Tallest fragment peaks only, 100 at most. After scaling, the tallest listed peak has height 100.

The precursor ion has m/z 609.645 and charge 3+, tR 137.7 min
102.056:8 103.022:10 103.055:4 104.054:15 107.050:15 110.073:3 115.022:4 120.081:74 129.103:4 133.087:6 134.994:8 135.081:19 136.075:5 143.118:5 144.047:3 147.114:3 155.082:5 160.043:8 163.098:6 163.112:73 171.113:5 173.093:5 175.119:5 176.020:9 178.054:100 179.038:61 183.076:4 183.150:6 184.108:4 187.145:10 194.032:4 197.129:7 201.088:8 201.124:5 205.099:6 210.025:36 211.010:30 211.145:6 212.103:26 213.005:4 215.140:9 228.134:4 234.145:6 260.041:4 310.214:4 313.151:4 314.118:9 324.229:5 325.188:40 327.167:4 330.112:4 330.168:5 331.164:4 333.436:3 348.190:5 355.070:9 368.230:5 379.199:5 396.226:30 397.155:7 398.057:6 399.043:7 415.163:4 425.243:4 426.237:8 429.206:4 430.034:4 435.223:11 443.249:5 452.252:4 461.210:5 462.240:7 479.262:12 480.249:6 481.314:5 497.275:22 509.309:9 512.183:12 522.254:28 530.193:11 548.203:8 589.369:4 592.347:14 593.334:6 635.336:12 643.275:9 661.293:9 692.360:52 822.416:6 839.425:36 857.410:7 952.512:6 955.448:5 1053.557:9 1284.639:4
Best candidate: EAMTDIITLFGLSSNSK
Conf.: 0.99
Next best: none in contention
Modifications: none
Calculated monoisotopic mass: 1825.9132 Da
Intensity explained: 32%
Protein: Carnitine O-palmitoyltransferase 1, liver isoform (CPT1A, P50416)
Residues: 756-772
Protein's organism: Homo sapiens
Stretches of unproven order: E1-A2, M3-D5
Marked peaks: a1 at 102.056, M immonium at 104.054, F immonium at 120.081, y1-H2O at 129.103, y1 at 147.114, a2 at 173.093, b2-H2O at 183.076, b2 at 201.088, y2 at 234.145, b3-H2O at 314.118, int(TDI) at 330.168, y3-NH3 at 331.164, y3 at 348.190, b4-H2O at 415.163, y4 at 435.223, int(TDII) at 443.249, int(MTDI) at 461.210, y5 at 522.254, b5-H2O at 530.193, b5 at 548.203, y6 at 635.336, b6-H2O at 643.275, b6 at 661.293, y7 at 692.360, y8-NH3 at 822.416, y8 at 839.425, b8-H2O at 857.410, y9 at 952.512, y10 at 1053.557

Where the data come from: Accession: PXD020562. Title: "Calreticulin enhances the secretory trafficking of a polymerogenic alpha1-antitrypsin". The sample is from Homo sapiens. Recorded for this sample: strain: Huh7.5; material: hepatoma cells; treatment: transfected with eYFP-ATZ; extract: GFP-Trap pull-down of eYFP-ATZ. Proteolysis was carried out with trypsin. The peptide ions were fragmented by HCD.